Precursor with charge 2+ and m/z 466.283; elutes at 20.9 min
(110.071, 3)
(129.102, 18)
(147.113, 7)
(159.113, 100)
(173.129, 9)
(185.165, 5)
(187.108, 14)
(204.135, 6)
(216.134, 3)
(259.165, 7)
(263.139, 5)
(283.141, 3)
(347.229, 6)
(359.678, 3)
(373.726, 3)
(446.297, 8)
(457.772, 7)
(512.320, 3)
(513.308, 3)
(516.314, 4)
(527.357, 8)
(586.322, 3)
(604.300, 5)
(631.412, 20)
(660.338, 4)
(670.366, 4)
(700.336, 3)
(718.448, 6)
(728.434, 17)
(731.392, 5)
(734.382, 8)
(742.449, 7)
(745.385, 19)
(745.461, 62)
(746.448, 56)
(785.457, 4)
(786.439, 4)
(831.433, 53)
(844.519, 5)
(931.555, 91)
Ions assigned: {"129.102": "y(1)-H2O", "147.113": "y(1)", "159.113": "a(2)", "187.108": "b(2)", "216.134": "y(2)-H2O", "283.141": "b(3)-H2O", "347.229": "y(3)", "446.297": "y(4)", "457.772": "prec-NH3 2+", "631.412": "y(6)", "728.434": "y(7)-NH3", "745.461": "y(7)", "785.457": "b(8)", "844.519": "y(8)", "931.555": "prec"}
Rank 1: SVNGKVLSK (0.99)
PTMs: none | Molecular formula: C40H74N12O13 | Explained intensity: 60% | Neutral mass: 930.551 Da

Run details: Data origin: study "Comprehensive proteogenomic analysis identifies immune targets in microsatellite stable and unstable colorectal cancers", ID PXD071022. The analysed material came from Homo sapiens. Sample conditions: material: primary tumor tissue (colon); clinical group: colorectal adenocarcinoma; extract: HLA class I peptides (W6/32 immunoprecipitation). Digestion protocol: none (no protease). The mass spectrometer was Orbitrap Ascend.